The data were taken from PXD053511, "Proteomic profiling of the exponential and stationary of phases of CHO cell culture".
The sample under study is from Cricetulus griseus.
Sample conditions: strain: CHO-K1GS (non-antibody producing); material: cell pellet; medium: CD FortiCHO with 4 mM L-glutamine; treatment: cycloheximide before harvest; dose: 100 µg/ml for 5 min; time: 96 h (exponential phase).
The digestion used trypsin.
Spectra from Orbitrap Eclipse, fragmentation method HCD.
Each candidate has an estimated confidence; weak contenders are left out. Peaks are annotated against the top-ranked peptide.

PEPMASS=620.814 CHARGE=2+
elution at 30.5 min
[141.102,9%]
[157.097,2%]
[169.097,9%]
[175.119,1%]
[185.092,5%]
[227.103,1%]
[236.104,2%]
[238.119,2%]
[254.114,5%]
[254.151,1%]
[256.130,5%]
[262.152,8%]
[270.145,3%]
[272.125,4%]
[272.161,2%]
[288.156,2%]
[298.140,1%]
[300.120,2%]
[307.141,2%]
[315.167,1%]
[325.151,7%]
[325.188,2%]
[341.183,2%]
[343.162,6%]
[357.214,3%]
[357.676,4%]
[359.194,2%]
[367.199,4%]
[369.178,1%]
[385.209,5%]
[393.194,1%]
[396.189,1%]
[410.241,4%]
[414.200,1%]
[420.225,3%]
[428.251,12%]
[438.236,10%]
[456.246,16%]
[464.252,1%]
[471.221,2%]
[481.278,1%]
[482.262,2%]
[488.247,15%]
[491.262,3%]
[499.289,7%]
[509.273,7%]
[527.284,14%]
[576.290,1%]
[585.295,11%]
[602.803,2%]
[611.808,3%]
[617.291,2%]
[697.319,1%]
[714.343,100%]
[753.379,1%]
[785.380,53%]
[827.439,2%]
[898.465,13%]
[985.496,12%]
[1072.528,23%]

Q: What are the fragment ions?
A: 175.119 [y1], 262.152 [y2], 488.247 [y4], 617.291 [y5], 714.343 [y6], 357.676 [y6²⁺], 785.380 [y7], 393.194 [y7²⁺], 898.465 [y8], 985.496 [y9], 1072.528 [y10], 585.295 [y11²⁺], 169.097 [b2], 256.130 [b3], 343.162 [b4], 456.246 [b5], 527.284 [b6], 753.379 [b8], 471.221 [y4-NH3], 697.319 [y6-NH3], 576.290 [y11-H2O²⁺], 238.119 [b3-H2O], 325.151 [b4-H2O], 438.236 [b5-H2O], 509.273 [b6-H2O], 141.102 [a2], 315.167 [a4], 428.251 [a5], 499.289 [a6], 611.808 [parent-H2O²⁺], 157.097 [internal-PS-CO], 185.092 [internal-PS], 227.103 [internal-PE], 254.114 [internal-PSS-H2O], 254.151 [internal-SLA-H2O], 270.145 [internal-SSL-H2O], 272.125 [internal-PSS], 272.161 [internal-SLA], 288.156 [internal-SSL], 298.140 [internal-APE], 359.194 [internal-SSLA], 385.209 [internal-PSSL]

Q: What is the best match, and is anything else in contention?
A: APSSLAPEPESR [99%]

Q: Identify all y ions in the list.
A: y1, y2, y4, y5, y6, y7, y8, y9, y10 and y11.

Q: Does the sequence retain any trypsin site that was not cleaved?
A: Count: 0.

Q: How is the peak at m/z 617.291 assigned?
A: Ion: y5. m/z: 617.291. Corresponds to the last 5 residues (EPESR), charge 1+.

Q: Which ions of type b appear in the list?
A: b2, b3, b4, b5, b6 and b8.